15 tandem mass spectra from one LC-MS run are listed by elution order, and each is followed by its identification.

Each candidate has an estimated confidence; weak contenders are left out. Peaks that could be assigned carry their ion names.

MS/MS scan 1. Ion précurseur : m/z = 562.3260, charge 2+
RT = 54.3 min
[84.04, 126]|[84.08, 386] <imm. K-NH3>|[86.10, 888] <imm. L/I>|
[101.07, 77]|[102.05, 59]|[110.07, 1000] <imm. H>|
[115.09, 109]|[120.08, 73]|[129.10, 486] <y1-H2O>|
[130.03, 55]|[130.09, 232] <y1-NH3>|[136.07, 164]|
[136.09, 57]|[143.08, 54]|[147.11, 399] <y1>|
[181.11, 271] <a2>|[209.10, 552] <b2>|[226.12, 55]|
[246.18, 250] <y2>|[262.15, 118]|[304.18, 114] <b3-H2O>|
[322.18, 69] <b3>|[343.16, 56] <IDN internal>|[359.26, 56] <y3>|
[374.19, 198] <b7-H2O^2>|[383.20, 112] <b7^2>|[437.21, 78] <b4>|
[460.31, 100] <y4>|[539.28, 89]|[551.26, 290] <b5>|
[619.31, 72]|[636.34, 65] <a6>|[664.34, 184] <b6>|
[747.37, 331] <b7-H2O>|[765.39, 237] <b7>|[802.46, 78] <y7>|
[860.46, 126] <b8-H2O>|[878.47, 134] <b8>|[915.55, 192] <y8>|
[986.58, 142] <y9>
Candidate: HAIDNITIVK [99%]
Monoisotopic mass: 1122.6397 Da

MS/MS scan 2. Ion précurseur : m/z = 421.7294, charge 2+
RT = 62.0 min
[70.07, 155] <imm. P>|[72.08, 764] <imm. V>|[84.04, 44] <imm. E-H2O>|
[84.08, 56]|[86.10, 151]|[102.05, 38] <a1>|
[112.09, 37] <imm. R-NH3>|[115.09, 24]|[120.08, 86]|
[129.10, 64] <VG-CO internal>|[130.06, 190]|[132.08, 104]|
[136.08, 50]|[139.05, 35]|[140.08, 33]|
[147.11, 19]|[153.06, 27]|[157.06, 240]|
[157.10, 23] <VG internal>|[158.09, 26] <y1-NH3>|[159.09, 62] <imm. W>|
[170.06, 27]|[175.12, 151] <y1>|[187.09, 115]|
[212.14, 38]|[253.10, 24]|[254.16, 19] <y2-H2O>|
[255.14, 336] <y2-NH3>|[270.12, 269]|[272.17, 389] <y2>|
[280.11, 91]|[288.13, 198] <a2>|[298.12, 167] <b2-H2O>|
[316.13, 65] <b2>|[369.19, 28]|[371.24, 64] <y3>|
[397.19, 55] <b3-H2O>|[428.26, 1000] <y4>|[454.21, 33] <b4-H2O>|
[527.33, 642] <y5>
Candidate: EWVGVPR [99%]
Monoisotopic mass: 841.4446 Da

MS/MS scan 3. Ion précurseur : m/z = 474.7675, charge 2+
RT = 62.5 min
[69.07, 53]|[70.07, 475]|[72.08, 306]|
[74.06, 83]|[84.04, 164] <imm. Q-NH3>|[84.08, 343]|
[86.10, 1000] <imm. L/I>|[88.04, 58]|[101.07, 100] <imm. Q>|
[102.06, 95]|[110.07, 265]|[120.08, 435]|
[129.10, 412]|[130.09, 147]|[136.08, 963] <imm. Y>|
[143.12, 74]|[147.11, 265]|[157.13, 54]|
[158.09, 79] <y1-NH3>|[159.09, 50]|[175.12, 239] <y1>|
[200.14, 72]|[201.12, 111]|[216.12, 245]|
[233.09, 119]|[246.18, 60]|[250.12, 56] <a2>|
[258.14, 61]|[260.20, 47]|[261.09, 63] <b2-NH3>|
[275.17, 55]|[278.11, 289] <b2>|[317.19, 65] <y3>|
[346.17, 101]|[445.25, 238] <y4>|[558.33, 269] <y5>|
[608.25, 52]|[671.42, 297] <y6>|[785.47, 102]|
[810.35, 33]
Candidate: YNLLQAAR [99%]
Monoisotopic mass: 947.5189 Da

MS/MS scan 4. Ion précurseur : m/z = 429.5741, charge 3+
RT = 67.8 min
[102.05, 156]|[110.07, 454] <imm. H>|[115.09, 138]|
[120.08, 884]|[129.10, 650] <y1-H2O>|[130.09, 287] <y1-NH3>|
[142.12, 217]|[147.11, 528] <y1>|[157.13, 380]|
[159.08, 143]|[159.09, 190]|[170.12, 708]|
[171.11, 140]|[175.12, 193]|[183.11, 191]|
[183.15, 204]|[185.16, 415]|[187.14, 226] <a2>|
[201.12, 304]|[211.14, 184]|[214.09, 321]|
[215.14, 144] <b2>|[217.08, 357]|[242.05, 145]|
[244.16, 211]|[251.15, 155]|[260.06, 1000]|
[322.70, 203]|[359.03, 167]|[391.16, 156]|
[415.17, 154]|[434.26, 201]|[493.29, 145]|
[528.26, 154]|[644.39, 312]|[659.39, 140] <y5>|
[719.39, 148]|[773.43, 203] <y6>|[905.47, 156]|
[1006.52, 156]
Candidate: LTDALNYHLVK [90%]
Monoisotopic mass: 1285.7030 Da

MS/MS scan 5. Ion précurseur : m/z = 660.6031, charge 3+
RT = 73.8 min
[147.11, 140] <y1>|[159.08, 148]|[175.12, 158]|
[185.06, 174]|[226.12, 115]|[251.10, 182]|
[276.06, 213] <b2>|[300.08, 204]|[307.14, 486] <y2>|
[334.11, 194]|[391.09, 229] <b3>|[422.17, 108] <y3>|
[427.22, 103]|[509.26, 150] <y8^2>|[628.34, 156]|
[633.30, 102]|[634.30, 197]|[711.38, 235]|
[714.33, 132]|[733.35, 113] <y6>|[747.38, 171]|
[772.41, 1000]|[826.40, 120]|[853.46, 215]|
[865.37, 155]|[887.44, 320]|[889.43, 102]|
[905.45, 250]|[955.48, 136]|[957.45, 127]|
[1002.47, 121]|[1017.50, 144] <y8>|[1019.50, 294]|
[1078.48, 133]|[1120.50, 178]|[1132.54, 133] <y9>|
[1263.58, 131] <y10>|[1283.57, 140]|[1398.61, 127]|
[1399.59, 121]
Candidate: DC(cam)DYYMDQRPTIDC(cam)K [99%]
Monoisotopic mass: 1978.7859 Da

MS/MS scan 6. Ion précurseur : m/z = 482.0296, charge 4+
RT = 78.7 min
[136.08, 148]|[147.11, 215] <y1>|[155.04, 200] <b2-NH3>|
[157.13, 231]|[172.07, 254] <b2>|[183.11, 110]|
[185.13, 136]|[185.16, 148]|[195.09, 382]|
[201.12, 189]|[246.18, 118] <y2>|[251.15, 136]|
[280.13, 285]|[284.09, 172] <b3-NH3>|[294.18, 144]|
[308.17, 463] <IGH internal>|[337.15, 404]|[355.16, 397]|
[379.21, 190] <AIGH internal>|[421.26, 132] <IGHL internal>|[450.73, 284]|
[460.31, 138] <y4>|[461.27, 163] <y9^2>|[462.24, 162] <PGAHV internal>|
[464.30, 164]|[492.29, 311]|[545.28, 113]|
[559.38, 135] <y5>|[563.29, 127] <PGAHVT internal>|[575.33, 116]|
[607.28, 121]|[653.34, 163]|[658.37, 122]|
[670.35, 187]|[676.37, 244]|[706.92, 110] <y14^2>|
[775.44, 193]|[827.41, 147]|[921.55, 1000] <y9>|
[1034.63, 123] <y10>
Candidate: GNEVIAIGHLPGAHVTIVK [90%]
Monoisotopic mass: 1924.0894 Da

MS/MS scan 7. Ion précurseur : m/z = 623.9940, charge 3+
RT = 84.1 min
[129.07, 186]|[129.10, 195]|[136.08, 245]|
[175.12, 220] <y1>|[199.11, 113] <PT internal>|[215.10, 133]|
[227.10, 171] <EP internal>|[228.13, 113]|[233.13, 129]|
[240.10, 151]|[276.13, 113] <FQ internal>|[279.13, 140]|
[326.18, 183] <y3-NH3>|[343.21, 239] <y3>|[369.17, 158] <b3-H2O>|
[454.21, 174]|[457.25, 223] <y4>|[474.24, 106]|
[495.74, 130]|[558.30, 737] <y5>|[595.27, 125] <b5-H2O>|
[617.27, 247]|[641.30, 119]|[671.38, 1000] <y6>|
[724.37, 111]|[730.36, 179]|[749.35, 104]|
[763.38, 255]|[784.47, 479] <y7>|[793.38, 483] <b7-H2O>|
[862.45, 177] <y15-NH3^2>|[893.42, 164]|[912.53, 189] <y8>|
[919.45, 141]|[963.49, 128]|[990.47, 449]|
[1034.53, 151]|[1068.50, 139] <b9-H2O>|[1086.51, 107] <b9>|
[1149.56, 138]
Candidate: EKEPEPTFQILTNPAR [90%]
Monoisotopic mass: 1868.9632 Da

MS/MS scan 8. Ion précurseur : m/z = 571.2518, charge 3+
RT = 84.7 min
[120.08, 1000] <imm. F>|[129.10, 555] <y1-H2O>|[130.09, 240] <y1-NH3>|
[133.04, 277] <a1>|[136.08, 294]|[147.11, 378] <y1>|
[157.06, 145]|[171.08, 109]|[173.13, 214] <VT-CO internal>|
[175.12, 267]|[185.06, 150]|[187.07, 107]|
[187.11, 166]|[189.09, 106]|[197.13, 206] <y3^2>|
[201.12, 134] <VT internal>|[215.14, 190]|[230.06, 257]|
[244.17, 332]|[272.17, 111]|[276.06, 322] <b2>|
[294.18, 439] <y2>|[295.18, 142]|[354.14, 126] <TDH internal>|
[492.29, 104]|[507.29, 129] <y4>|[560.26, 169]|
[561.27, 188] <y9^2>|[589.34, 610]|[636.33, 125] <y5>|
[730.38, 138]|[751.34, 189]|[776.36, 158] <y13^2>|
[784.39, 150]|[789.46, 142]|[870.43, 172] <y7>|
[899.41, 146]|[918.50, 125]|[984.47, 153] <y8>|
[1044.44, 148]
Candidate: C(cam)DVTDHNSFENVFK [99%]
Monoisotopic mass: 1710.7308 Da

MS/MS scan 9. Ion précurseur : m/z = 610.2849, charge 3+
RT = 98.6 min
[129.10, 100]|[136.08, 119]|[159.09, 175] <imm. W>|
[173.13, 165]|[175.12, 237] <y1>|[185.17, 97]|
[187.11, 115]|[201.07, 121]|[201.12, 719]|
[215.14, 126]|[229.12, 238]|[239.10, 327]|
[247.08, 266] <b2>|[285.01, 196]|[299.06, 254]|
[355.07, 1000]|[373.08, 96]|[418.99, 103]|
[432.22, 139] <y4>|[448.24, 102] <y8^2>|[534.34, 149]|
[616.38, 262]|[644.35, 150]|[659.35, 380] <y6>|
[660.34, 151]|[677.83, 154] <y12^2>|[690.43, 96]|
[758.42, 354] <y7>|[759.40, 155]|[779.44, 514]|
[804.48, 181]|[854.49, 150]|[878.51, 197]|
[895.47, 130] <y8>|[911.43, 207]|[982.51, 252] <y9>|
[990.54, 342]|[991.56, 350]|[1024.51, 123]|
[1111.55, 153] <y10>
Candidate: MDVEGWESHVLNGAER [90%]
Monoisotopic mass: 1827.8210 Da

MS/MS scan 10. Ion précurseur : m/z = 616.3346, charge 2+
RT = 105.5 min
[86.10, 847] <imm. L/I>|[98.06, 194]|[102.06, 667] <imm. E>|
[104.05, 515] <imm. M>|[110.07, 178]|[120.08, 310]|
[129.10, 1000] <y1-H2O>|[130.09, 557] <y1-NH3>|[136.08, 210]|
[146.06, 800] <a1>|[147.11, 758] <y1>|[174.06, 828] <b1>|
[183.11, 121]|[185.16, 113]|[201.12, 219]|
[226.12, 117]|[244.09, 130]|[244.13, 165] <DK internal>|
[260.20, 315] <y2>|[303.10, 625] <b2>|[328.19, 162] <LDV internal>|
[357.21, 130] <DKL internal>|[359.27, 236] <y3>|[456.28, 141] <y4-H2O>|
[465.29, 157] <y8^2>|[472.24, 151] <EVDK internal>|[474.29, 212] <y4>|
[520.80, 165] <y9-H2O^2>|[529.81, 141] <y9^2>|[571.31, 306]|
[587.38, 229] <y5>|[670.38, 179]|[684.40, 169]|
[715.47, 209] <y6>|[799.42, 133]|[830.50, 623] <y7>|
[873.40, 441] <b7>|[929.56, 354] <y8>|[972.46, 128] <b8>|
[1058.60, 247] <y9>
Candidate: (ac)-MEVDKLDVLK [99%]
Monoisotopic mass: 1230.6530 Da

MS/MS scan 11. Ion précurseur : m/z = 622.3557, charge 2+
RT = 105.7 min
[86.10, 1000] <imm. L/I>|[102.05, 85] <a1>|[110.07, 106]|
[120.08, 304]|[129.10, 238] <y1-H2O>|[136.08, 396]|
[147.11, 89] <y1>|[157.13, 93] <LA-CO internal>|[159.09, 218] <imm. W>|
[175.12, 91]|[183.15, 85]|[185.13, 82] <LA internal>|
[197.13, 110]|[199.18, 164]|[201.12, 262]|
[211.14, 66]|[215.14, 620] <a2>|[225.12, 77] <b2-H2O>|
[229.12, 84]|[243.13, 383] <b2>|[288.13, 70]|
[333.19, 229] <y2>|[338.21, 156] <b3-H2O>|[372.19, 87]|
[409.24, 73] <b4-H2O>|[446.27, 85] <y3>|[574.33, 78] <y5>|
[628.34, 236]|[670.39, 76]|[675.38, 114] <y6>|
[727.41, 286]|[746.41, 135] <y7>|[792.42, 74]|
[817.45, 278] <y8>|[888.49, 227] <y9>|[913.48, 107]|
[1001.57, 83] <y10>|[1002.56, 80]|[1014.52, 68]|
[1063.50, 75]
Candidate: ELLAAATGAIWK [99%]
Monoisotopic mass: 1242.6972 Da

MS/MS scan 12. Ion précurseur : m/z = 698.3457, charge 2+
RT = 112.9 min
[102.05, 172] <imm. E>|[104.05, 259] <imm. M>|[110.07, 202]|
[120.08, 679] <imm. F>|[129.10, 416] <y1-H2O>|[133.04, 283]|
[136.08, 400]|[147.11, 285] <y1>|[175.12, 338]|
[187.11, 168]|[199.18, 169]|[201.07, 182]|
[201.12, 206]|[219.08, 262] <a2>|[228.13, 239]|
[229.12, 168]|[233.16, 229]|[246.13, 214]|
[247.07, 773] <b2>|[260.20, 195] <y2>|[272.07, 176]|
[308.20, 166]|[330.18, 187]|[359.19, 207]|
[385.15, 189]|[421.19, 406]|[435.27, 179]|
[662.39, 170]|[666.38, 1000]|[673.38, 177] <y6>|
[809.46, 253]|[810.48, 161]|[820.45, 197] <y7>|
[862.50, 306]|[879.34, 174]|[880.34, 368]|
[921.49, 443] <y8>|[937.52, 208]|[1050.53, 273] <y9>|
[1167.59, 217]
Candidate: MDVETFEANVLK [99%]
Monoisotopic mass: 1394.6752 Da
Further peaks fit a co-eluting peptide: LNTEQFNILFR [z=2] - y1 175.12 | b2 228.13 | y3 435.27 | y5 662.39 | y6 809.46 | y7 937.52

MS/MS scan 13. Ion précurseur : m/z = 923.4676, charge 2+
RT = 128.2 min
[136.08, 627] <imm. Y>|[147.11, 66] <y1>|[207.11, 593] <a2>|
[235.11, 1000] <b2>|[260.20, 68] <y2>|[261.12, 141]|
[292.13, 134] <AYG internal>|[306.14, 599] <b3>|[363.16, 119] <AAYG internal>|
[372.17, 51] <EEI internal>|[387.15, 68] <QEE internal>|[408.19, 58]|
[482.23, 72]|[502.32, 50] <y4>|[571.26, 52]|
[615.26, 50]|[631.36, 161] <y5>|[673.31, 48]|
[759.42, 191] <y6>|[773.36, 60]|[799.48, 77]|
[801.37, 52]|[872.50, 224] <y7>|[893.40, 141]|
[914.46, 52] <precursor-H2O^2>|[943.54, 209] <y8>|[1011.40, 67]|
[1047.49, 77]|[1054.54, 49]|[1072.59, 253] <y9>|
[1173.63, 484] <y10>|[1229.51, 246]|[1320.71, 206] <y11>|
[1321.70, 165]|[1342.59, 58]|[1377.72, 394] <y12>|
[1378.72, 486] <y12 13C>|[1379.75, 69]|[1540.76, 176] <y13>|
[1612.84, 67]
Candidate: YAAYGFTEALQEEILK [99%]
Monoisotopic mass: 1844.9196 Da

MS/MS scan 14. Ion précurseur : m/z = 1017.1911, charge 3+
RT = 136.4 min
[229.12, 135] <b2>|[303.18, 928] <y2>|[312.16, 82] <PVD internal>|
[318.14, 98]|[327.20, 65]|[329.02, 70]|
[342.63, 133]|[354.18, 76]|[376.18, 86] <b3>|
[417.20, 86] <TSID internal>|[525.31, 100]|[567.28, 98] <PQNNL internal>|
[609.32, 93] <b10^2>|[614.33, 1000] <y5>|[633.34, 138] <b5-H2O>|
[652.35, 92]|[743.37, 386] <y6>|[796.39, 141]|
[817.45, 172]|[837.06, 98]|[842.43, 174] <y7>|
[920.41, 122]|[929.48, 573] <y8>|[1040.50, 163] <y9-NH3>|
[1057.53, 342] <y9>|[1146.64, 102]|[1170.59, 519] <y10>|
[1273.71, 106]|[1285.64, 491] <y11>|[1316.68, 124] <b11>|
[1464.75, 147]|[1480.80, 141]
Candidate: EVFKFPQNNLVFTSIDIQSVEPVDQR [90%]
Monoisotopic mass: 3048.5557 Da

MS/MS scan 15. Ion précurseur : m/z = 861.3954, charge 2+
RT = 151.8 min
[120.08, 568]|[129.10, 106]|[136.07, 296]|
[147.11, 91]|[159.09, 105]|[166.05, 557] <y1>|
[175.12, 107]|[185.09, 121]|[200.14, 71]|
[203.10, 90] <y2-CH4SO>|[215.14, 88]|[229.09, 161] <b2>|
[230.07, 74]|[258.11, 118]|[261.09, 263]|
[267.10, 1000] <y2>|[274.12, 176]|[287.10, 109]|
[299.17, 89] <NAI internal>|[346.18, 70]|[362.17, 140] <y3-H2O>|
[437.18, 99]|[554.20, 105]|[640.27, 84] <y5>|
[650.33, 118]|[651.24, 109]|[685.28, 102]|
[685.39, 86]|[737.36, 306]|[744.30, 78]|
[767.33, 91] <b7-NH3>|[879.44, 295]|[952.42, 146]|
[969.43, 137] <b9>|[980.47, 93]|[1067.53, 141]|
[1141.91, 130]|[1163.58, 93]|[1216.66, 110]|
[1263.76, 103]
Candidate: NNNNDIVNAIMELTM(ox) [90%]
Monoisotopic mass: 1720.7760 Da

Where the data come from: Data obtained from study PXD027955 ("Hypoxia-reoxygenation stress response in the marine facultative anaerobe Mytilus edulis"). Organism: Mytilus edulis. Experimental condition: material: digestive gland mitochondria; extract: phosphoprotein enrichment; treatment: hypoxia-reoxygenation (10 min anoxia, 15 min reoxygenation). Peptides were produced with trypsin as the protease. Note that the instrument was Q Exactive.